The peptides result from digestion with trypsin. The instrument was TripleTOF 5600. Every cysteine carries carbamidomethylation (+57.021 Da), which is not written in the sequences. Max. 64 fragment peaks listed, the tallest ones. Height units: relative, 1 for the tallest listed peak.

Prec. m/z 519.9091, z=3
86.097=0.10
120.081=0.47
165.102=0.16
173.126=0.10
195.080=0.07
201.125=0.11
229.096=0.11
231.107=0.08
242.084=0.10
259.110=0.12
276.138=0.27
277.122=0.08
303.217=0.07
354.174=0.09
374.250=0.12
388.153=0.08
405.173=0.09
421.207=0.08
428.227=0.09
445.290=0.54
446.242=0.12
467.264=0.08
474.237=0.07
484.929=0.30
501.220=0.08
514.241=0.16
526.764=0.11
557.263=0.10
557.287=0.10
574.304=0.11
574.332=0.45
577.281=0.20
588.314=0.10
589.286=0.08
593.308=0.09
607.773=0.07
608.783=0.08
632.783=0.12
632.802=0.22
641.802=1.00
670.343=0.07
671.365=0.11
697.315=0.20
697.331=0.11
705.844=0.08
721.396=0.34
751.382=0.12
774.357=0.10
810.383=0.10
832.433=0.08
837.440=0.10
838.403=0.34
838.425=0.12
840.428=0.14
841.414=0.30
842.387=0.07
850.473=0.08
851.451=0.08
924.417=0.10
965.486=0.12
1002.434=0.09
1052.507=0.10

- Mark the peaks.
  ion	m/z
y(2)	303.217
y(3)	374.250
y(4)	445.290
y(5)	574.332
y(6)	721.396
y(8)	965.486
y(9)	1052.507
y(9)^2	526.764
y(10)^2	577.281
y(11)^2	641.802
y(12)^2	705.844
b(2)	276.138
b(3)	405.173
y(7)-H2O	832.433
y(8)-H2O^2	474.237
y(11)-H2O^2	632.802
b(2)-NH3	259.110
b(3)-NH3	388.153
b(12)-H2O^2	697.315
p-NH3^3	514.241
EF internal	277.122
EAAR internal	428.227
imm. F	120.081

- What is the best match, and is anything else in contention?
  {"FQETSDEFEAARK": "secure, 99%"}

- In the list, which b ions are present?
  b2 and b3.

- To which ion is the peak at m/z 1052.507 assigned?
  m/z 1052.507 is assigned as y(9), that is, the last 9 residues (SDEFEAARK), charge 1+.